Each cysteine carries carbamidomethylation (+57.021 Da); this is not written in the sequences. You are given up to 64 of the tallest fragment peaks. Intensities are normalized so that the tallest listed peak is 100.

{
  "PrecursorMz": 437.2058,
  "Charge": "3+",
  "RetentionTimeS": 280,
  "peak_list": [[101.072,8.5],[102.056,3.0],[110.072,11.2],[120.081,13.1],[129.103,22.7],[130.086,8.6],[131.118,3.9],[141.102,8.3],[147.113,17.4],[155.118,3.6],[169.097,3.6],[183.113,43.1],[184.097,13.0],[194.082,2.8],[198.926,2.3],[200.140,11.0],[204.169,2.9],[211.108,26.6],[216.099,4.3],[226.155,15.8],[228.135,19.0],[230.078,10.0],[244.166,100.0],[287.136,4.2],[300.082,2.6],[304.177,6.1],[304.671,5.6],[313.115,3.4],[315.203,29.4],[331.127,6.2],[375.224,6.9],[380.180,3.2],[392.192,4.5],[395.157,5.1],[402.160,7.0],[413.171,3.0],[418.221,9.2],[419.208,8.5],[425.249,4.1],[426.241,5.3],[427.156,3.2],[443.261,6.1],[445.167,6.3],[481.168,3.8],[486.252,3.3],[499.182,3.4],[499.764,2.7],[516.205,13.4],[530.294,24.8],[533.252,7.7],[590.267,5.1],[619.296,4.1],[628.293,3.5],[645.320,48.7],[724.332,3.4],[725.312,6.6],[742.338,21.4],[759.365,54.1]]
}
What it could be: {"RFNDGTDEK[Succinyl]K": "near certain, 99%"}
Monoisotopic mass: 1308.5946 Da
Precursor mass error: +0.7 ppm
Matched intensity: 16%
Cleavages seen: 7 of 9
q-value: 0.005
Residues the ladder does not order: R1-F2, D7-E8
Peaks accounted for: immonium E (102.056) | immonium F (120.081) | y1-H2O (129.103) | y1-NH3 (130.086) | y1 (147.113) | b2 (304.177) | y2 (375.224) | y6-H2O 2+ (380.180) | b3 (418.221) | y3-H2O (486.252) | b4 (533.252) | b5 (590.267) | y4 (619.296)
Another precursor seems to contribute: LNDSQAPK [z=2] - b2 (228.135) | y2 (244.166) | y3 (315.203) | y4 (443.261) | y5 (530.294) | y6 (645.320) | y7 (759.365)

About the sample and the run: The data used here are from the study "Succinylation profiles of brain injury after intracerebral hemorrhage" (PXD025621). The sample derives from Mus musculus. Sample details: strain: C57BL/6; material: brain tissue; treatment: sham (saline injection); time: 3 days after surgery; extract: succinyllysine-enriched peptides. Proteolysis: trypsin. Precursors were fragmented using HCD; instrument: Q Exactive HF.